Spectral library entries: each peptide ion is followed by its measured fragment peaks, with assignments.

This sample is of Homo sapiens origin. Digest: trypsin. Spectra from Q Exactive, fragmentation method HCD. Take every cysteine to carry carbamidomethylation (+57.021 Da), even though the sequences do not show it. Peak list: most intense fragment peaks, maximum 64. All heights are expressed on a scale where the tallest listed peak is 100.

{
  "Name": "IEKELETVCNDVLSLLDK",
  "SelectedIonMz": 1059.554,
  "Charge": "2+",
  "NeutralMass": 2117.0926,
  "Mz": [147.112, 150.342, 159.092, 175.119, 181.310, 183.113, 183.149, 185.128, 193.098, 197.128, 199.071, 200.140, 201.123, 211.144, 212.102, 213.159, 215.139, 216.099, 227.101, 228.133, 231.098, 232.139, 240.133, 243.133, 244.093, 247.054, 254.151, 258.109, 258.142, 261.158, 262.140, 288.202, 326.171, 328.150, 329.146, 337.182, 371.228, 375.224, 482.259, 488.302, 489.173, 500.271, 575.337, 613.357, 670.119, 688.435, 733.440, 739.350, 953.449, 992.490, 1041.564, 1122.514, 1176.585, 1262.574, 1263.565, 1307.622, 1361.632, 1362.615, 1376.689, 1505.780, 1618.819],
  "intensity": [17, 10, 14, 63, 10, 14, 19, 12, 15, 27, 14, 12, 45, 21, 15, 11, 53, 13, 15, 15, 61, 12, 53, 15, 18, 13, 10, 14, 15, 12, 19, 54, 18, 100, 22, 12, 16, 27, 15, 18, 13, 65, 57, 14, 12, 14, 80, 15, 12, 16, 21, 14, 53, 20, 41, 16, 52, 27, 43, 19, 27],
  "label": ["y(1)", "", "", "", "", "", "", "", "", "", "", "", "", "", "", "", "a(2)", "", "", "", "", "", "", "b(2)", "", "", "", "", "", "", "y(2)", "", "", "", "int NDV", "", "b(3)", "y(3)", "b(4)-H2O", "y(4)", "int VCND", "b(4)", "y(5)", "b(5)", "", "y(6)", "", "", "", "", "", "", "y(10)", "", "", "", "", "", "y(12)", "y(13)", "y(14)"]
}
Posterior probability: 99%

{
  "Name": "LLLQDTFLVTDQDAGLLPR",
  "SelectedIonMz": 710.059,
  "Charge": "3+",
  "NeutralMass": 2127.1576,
  "Mz": [147.112, 148.941, 158.092, 159.091, 169.134, 173.129, 175.119, 183.112, 183.149, 187.144, 193.097, 197.129, 199.180, 200.140, 201.123, 215.104, 215.139, 217.081, 226.118, 227.103, 227.175, 228.132, 229.118, 243.133, 244.093, 245.128, 246.158, 249.160, 251.101, 255.146, 258.142, 272.171, 283.142, 294.180, 341.221, 348.154, 355.195, 358.213, 360.197, 360.383, 385.256, 473.282, 555.359, 589.353, 626.397, 643.388, 662.398, 678.355, 702.445, 741.430, 742.456, 831.447, 855.538, 869.479, 906.460, 916.532, 956.555, 1030.563, 1085.563, 1190.588, 1321.828, 1506.875, 1801.169, 2111.478],
  "intensity": [16, 7, 8, 13, 11, 8, 37, 7, 8, 9, 29, 14, 100, 7, 71, 9, 34, 11, 8, 10, 54, 8, 10, 12, 9, 10, 9, 11, 15, 7, 7, 33, 8, 7, 7, 7, 11, 7, 9, 8, 13, 9, 24, 13, 44, 83, 8, 10, 11, 30, 68, 9, 12, 14, 11, 9, 10, 10, 12, 10, 8, 8, 8, 7],
  "label": ["", "", "y(1)-NH3", "", "", "", "y(1)", "", "", "", "", "", "a(2)", "", "", "", "", "", "", "", "b(2)", "", "", "", "int DAG", "", "", "", "", "y(2)-NH3", "", "y(2)", "", "", "", "", "", "", "", "", "y(3)", "", "y(5)", "", "y(6)", "", "", "", "", "y(7)", "", "b(7)", "", "y(8)", "", "", "", "", "y(10)", "", "", "", "", ""]
}
Posterior probability: 99%

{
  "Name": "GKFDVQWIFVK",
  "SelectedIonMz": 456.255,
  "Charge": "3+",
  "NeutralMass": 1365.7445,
  "Mz": [96.993, 101.071, 102.055, 110.071, 112.087, 120.081, 129.102, 130.065, 130.086, 135.669, 136.075, 141.102, 147.112, 155.118, 159.091, 164.409, 170.059, 175.119, 185.165, 186.124, 187.085, 187.106, 199.180, 200.141, 219.149, 223.107, 233.165, 244.164, 244.783, 246.182, 251.150, 260.150, 261.160, 263.102, 272.174, 300.170, 315.183, 333.192, 333.706, 338.194, 339.772, 352.010, 377.685, 393.249, 403.229, 411.200, 416.260, 438.214, 447.238, 448.218, 501.524, 506.332, 518.260, 521.614, 529.346, 547.286, 564.310, 648.349, 649.351, 652.300, 663.378, 666.406, 692.411, 779.485],
  "intensity": [6, 22, 4, 29, 3, 100, 64, 14, 20, 3, 15, 5, 44, 3, 40, 3, 4, 18, 4, 15, 3, 6, 6, 4, 28, 4, 19, 3, 3, 17, 7, 21, 16, 7, 13, 8, 4, 6, 6, 4, 4, 3, 3, 19, 4, 4, 7, 5, 6, 15, 3, 14, 4, 3, 18, 5, 5, 5, 6, 4, 18, 6, 7, 5],
  "label": ["", "immonium Q", "", "", "", "immonium F", "y(1)-H2O", "", "y(1)-NH3", "", "", "", "y(1)", "", "immonium W", "", "", "", "", "b(2)", "", "", "", "", "", "", "int IF-CO", "", "", "y(2)", "", "", "int IF", "int FD", "int WI-CO", "int WI", "b(3)-H2O", "b(3)", "", "y(5)-NH3(2+)", "", "", "", "y(3)", "", "", "", "", "int WIF", "b(4)", "", "y(4)", "", "", "", "b(5)", "", "", "", "", "", "", "y(5)", ""]
}
Posterior probability: 99%

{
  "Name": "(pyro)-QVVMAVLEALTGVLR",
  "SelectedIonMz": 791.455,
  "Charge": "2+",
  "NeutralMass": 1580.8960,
  "Mz": [120.081, 129.102, 133.043, 136.075, 143.118, 147.112, 158.092, 159.092, 171.113, 175.119, 183.148, 185.128, 185.164, 197.128, 201.123, 203.083, 211.144, 212.103, 213.159, 215.139, 229.119, 231.116, 242.150, 243.134, 271.176, 272.170, 282.180, 283.164, 284.196, 288.203, 302.152, 310.176, 314.170, 324.227, 354.203, 365.217, 365.263, 371.233, 395.264, 413.226, 427.264, 441.155, 441.216, 444.292, 512.253, 545.338, 611.319, 658.423, 720.399, 724.410, 729.459, 730.472, 833.484, 840.500, 858.500, 904.522, 971.586, 1017.606, 1070.654, 1132.617, 1141.690, 1227.743, 1272.737, 1273.724],
  "intensity": [20, 6, 3, 10, 6, 4, 2, 3, 4, 35, 11, 3, 3, 3, 3, 10, 9, 4, 5, 2, 3, 3, 6, 8, 8, 6, 11, 6, 6, 15, 15, 76, 7, 3, 3, 58, 2, 3, 3, 8, 3, 3, 97, 29, 90, 33, 23, 23, 2, 7, 44, 12, 3, 2, 54, 3, 100, 3, 44, 6, 26, 7, 3, 3],
  "label": ["", "", "", "", "int AV-CO", "", "y(1)-NH3", "", "int AV", "y(1)", "", "int AL", "int VL-CO", "int LT-H2O", "", "int MA", "", "", "int VL", "int LT", "", "int VM", "", "int LE", "y(2)-NH3", "", "a(3)", "", "int AVL", "y(2)", "int VMA", "b(3)", "int LEA", "", "", "", "", "", "", "", "y(4)-NH3", "", "b(4)", "y(4)", "b(5)", "y(5)", "b(6)", "y(6)", "", "b(7)", "y(7)", "", "", "", "y(8)", "", "y(9)", "", "y(10)", "", "y(11)", "", "y(12)", ""]
}
Posterior probability: 99%

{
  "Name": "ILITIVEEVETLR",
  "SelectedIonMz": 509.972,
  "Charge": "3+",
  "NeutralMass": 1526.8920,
  "Mz": [110.071, 120.081, 127.087, 129.102, 136.076, 146.990, 152.512, 158.092, 159.091, 169.133, 170.060, 173.128, 175.119, 183.113, 185.165, 187.144, 188.072, 189.630, 197.128, 199.180, 201.123, 215.139, 227.175, 228.136, 229.119, 231.092, 271.175, 285.130, 288.203, 310.213, 314.207, 328.224, 340.260, 371.238, 389.251, 423.294, 438.997, 441.307, 485.928, 494.117, 502.570, 518.292, 520.946, 554.283, 558.452, 617.361, 627.734, 664.342, 746.406, 857.427, 875.437, 974.503, 1490.277],
  "intensity": [14, 100, 6, 13, 37, 6, 7, 6, 8, 9, 12, 11, 82, 16, 7, 37, 7, 6, 13, 56, 15, 35, 62, 8, 14, 7, 6, 6, 25, 38, 10, 8, 10, 14, 52, 36, 8, 30, 9, 9, 7, 71, 7, 9, 6, 51, 7, 8, 22, 11, 26, 11, 8],
  "label": ["", "", "", "", "", "", "", "y(1)-NH3", "", "", "", "", "y(1)", "", "", "int IT-CO", "", "", "int IT-H2O", "a(2)", "int VE-CO", "int IT", "b(2)", "", "int VE", "", "y(2)-NH3", "", "y(2)", "int LIT-H2O", "int TIV", "int LIT", "b(3)", "y(3)-H2O", "y(3)", "b(4)-H2O", "", "b(4)", "", "", "", "y(4)", "", "", "", "y(5)", "", "", "y(6)", "y(7)-H2O", "y(7)", "y(8)", ""]
}
Posterior probability: 99%